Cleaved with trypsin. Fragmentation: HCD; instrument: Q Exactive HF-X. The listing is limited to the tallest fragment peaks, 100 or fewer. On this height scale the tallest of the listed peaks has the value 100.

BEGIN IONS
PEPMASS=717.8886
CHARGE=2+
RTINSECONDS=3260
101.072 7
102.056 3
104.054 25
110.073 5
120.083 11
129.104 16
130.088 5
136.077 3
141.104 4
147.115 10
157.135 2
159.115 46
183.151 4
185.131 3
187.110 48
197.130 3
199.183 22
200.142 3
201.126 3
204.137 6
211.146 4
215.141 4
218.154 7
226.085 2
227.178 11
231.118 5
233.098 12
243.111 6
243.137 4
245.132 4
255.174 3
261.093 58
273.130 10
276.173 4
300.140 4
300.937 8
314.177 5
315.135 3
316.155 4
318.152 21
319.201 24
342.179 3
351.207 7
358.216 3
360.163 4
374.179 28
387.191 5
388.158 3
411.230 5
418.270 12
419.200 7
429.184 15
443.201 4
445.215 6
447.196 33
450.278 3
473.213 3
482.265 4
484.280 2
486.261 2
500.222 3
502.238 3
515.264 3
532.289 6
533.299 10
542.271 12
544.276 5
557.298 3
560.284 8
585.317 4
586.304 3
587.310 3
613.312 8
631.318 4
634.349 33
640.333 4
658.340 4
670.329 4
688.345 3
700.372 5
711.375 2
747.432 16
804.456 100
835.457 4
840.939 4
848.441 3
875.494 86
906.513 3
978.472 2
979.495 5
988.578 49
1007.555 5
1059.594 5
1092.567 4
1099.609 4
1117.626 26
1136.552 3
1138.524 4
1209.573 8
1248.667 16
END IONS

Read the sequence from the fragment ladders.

Precursor: m/z 717.8886; charge: 2+; neutral mass: 1433.763 Da.

We read the y series from the C-terminus, starting from water plus a proton (19.018):
y1 147.115: +128.097 = K
y2 218.154: +71.039 = A
y3 319.201: +101.047 = T
y4 418.270: +99.069 = V
y5 533.299: +115.029 = D
y6 634.349: +101.050 = T
y7 747.432: +113.083 = L/I
y8 804.456: +57.024 = G
y9 875.494: +71.038 = A
y10 988.578: +113.084 = L/I
y11 1117.626: +129.048 = E
y12 1248.667: +131.041 = M
Last y ion to whole peptide (MH+): 186.10 = a gap, perhaps S + V

b series, reading in from the N-terminus, initial value a proton (1.007):
b2 187.110: +186.103 = a gap, perhaps S + V
b3 318.152: +131.042 = M
b4 447.196: +129.044 = E
b5 560.284: +113.088 = L/I
b6 631.318: +71.034 = A
b7 688.345: +57.027 = G

Combined: [gap 186.103]MELAGLTDVTAK. These steps give only the mass of each gap. I and L are not distinguished.

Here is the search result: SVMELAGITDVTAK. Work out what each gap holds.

SV accounts for the 186.103 gap (calc. 186.100).
The peptide's calculated mass is 1433.744 Da.

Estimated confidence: 0.99
Explained peaks:
102.06	imm(E)
104.05	imm(M)
129.10	y1-H2O+
130.09	y1-NH3+
147.12	y1+
157.14	int. LA-CO
159.12	a2+
185.13	int. LA
187.11	b2+
197.13	int. IT-H2O
200.14	y2-H2O+
201.13	y2-NH3+
215.14	int. IT
218.15	y2+
231.12	int. VM
233.10	int. ME-CO
243.14	int. EL
261.09	int. ME
300.14	b3-H2O+
314.18	int. ELA
316.16	int. TDV
318.15	b3+
319.20	y3+
360.16	int. VME
374.18	int. MEL
387.19	int. GITD
418.27	y4+
419.20	a4+
429.18	b4-H2O+
445.22	int. MELA
447.20	b4+
532.29	a5+
533.30	y5+
542.27	b5-H2O+
560.28	b5+
613.31	b6-H2O+
631.32	b6+
634.35	y6+
670.33	b7-H2O+
688.35	b7+
747.43	y7+
804.46	y8+
875.49	y9+
988.58	y10+
1099.61	y11-H2O+
1117.63	y11+
1248.67	y12+
Probably co-isolated: LLADNGDTWVFKG/2 at m/z 718.37, with y2+ 204.14, b2+ 227.18, y3+ 351.21, y4+ 450.28, y10+ 1138.52, y11+ 1209.57